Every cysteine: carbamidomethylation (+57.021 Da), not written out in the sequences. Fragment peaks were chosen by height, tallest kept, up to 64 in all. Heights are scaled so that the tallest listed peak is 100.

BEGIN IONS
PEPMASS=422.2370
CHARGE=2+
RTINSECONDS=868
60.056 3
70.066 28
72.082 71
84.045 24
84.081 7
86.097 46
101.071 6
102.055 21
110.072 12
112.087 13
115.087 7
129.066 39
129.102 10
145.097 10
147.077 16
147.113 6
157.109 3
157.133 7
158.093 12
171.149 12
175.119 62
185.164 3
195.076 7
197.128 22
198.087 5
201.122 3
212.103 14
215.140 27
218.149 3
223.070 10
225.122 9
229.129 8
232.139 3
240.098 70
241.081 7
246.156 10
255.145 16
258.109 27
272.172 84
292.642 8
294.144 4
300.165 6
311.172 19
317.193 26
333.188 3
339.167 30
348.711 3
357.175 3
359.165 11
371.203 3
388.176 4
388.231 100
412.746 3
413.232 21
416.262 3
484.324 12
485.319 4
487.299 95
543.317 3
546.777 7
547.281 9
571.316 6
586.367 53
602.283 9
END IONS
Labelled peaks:
| m/z | ion |
|---|---|
| 175.12 | y1 +R |
| 246.16 | y2 +A |
| 317.19 | y3 +A |
| 388.23 | y4 +A |
| 487.30 | y5 +V |
| 586.37 | y6 +V |
| 258.11 | b2 +EQ |
| 357.18 | b3 +V |
| 157.11 | y1-H2O |
| 158.09 | y1-NH3 |
| 229.13 | y2-NH3 |
| 300.17 | y3-NH3 |
| 371.20 | y4-NH3 |
| 240.10 | b2-H2O |
| 241.08 | b2-NH3 |
| 339.17 | b3-H2O |
| 102.06 | a1 |
| 413.23 | precursor-H2O++ |
| 72.08 | immonium V |
| 84.05 | immonium E-H2O |
| 101.07 | immonium Q |
| 112.09 | immonium R-NH3 |
Suggested sequence: EQVVAAAR, 0.99
Formula: C35H62N12O12; Calculated monoisotopic mass: 842.4610 Da; Precursor mass error: -1.9 ppm; Intensity explained: 56%; Bond coverage: 6 of 7; Protein: Fatty acid ABC transporter ATP-binding/permease protein (FRAAL0789, Q0RSK4); Measured neutral mass: 842.459 Da; Order not shown by the fragments: E1-Q2

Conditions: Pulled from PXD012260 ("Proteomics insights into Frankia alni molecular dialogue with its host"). Source species: Frankia alni ACN14a. Sample conditions: strain: ACN14a. Digestion enzyme: trypsin. What were the spectra measured on? Q Exactive.